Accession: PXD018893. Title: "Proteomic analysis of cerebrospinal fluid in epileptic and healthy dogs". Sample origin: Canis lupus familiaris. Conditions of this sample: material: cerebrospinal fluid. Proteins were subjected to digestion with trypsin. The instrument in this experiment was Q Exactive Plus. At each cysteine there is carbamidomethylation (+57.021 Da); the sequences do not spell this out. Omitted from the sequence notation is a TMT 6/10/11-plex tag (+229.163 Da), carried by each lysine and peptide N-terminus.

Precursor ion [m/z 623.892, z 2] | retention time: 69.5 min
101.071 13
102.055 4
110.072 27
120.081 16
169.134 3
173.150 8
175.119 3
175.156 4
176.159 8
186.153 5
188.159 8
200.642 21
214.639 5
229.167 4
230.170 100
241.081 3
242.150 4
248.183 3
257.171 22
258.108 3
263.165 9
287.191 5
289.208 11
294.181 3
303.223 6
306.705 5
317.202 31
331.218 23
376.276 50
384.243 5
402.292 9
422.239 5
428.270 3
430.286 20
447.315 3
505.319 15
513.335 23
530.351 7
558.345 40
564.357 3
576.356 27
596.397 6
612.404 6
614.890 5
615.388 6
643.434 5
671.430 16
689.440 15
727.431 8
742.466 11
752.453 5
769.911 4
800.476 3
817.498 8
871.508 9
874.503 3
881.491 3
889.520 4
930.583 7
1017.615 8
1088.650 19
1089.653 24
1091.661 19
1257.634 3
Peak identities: 230.170 -> whole tag, 376.276 -> y1, 558.345 -> b3, 317.202 -> b1, 576.356 -> y3, 430.286 -> b2, 671.430 -> b4, 689.440 -> y4, 505.319 -> y2, 101.071 -> immonium Q, 742.466 -> b5, 289.208 -> a1, 402.292 -> a2, 871.508 -> b6, 817.498 -> y5, 930.583 -> y6, 530.351 -> a3, 615.388 -> prec-H2O++ M+1, 614.890 -> prec-H2O++, 643.434 -> a4, 102.055 -> immonium E, 800.476 -> y5-NH3
Candidate: SLQIAEK
Confidence in the match: 99%
Modified residues: only the fixed ones | Theoretical neutral mass: 1245.7698 Da | Share of listed intensity explained: 54% | Backbone bonds with an ion: 6 of 6 | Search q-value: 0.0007 | Protein match: Clusterin (CLU, P25473) | Protein's organism: Canis lupus | Peptide ends: one end was not made by the enzyme | Order not fixed by the main ion series: none